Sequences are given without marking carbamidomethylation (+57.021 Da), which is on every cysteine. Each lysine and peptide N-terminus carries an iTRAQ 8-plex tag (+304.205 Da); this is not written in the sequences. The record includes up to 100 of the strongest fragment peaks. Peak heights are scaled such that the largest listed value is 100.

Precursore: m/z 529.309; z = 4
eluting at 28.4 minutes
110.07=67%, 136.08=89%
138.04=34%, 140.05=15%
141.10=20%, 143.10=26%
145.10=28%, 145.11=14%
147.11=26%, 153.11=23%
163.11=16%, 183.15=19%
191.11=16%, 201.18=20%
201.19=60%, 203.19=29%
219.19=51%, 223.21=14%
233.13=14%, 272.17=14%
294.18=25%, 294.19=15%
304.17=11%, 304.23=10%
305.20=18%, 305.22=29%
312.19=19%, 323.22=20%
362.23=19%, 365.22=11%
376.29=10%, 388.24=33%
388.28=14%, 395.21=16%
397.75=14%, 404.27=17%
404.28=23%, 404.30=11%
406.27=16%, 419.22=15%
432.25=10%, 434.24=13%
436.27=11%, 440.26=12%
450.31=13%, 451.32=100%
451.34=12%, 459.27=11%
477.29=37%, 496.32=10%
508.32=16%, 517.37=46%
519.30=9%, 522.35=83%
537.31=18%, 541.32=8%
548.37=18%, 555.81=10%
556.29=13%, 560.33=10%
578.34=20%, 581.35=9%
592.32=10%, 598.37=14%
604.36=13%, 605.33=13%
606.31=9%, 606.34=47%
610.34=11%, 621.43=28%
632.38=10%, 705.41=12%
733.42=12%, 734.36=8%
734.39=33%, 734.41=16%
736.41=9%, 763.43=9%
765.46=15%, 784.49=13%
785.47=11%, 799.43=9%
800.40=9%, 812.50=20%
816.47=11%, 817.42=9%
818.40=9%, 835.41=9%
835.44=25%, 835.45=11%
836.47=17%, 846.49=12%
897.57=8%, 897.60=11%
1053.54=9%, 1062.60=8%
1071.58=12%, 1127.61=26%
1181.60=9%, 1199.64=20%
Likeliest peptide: TAEQTPLTALYVAK
Conf.: very strong
Modifications: only the fixed ones; Chemical formula: C82[13C]14H160N22[15N]2O28; Monoisotopic mass: 2113.2244 Da; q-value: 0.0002; Protein: aldehyde dehydrogenase (NAD(+)) (Ahy_B01g054897, A0A445AUI1); Position in protein: 232-245; Neutral mass: 2113.207 Da; Residues whose order the peaks leave open: P6-A9
Assignments: 136.08 = immonium Y | 294.18 = TPL-H2O internal | 312.19 = TPL internal | 406.27 = b1+ | 451.32 = y1+ | 477.29 = b2+ | 522.35 = y2+ | 578.34 = a3+ | 606.34 = b3+ | 621.43 = y3+ | 705.41 = precursor+++ | 734.39 = b4+ | 784.49 = y4+ | 817.42 = b5-H2O+ | 818.40 = b5-NH3+ | 835.45 = b5+ | 846.49 = y13-NH3++ | 897.57 = y5+ | 1199.64 = b9-H2O+

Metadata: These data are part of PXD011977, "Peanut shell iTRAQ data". The origin of the sample is Arachis hypogaea. The digest was prepared with trypsin. Measured on TripleTOF 5600.